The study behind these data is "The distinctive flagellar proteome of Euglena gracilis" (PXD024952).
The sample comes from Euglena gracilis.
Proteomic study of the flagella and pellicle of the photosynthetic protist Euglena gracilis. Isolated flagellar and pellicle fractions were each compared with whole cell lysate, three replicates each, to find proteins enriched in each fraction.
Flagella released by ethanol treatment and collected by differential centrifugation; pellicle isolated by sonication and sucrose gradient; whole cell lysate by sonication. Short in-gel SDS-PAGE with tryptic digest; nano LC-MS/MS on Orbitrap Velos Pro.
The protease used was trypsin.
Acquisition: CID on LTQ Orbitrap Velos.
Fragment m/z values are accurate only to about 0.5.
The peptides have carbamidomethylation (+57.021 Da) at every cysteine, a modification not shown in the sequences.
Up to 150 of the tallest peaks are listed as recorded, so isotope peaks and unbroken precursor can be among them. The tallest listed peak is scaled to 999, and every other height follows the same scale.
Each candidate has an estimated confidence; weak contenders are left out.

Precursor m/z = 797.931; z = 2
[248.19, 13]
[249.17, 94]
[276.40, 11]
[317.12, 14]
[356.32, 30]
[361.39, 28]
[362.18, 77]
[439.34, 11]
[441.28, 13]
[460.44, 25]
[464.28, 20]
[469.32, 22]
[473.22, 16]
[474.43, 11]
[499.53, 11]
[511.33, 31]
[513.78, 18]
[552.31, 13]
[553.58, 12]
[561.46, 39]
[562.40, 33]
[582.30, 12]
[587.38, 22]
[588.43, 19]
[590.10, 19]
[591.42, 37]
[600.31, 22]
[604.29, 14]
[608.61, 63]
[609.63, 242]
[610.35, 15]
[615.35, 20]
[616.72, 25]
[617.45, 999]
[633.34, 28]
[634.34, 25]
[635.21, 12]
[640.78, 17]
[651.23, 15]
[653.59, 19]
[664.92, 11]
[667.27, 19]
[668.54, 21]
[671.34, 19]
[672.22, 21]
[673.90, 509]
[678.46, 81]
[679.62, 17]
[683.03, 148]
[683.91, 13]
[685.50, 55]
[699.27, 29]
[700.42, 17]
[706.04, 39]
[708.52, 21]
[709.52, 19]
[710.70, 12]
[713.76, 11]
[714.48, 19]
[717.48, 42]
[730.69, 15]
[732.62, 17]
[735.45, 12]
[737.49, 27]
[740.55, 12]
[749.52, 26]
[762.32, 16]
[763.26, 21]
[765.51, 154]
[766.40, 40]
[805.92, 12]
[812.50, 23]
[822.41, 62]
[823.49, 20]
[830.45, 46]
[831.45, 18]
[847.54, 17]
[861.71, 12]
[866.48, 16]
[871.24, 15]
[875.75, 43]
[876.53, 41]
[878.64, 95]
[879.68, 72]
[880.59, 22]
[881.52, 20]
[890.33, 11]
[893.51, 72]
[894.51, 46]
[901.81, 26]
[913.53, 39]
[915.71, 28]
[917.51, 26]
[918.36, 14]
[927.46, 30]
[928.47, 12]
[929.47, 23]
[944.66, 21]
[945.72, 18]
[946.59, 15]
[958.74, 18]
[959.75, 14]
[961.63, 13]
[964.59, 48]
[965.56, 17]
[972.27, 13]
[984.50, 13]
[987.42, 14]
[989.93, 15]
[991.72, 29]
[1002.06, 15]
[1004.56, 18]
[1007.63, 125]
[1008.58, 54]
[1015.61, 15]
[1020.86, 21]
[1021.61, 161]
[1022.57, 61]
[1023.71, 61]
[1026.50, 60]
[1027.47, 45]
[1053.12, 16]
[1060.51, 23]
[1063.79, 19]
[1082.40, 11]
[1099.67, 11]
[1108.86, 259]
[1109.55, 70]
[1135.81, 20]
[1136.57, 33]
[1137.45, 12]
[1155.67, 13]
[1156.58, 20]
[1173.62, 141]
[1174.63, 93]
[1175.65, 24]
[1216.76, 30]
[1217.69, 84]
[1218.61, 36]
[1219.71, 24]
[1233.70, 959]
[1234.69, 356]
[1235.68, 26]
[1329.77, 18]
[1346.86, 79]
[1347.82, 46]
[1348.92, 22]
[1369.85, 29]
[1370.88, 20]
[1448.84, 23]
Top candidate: TFLPEEISSMVLTK - 99%
Modified residues: none
Molecular formula: C72H119N15O23S
Intensity explained: 46%
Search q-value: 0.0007
Source protein: Heat shock protein 70 (Q6WGI4)
Position in protein: 95-108
Order not shown by the fragments: T1-F2, L12-T13
Matched peaks: b2 (249.17), y3 (361.39), y4 (460.44), y5 (591.42), y11++ (617.45), y12++ (673.90), y6 (678.46), y6 isotope (679.62), b6 (717.48), y7 (765.51), y7 isotope (766.40), b7-H2O (812.50), b7 (830.45), b7 isotope (831.45), y8 (878.64), b8 (917.51), b8 isotope (918.36), y9 (1007.63), y9 isotope (1008.58), y10 (1136.57), y10 isotope (1137.45), b11-NH3 (1217.69), b11-NH3 isotope (1218.61), y11 (1233.70), y12 (1346.86), b13 (1448.84)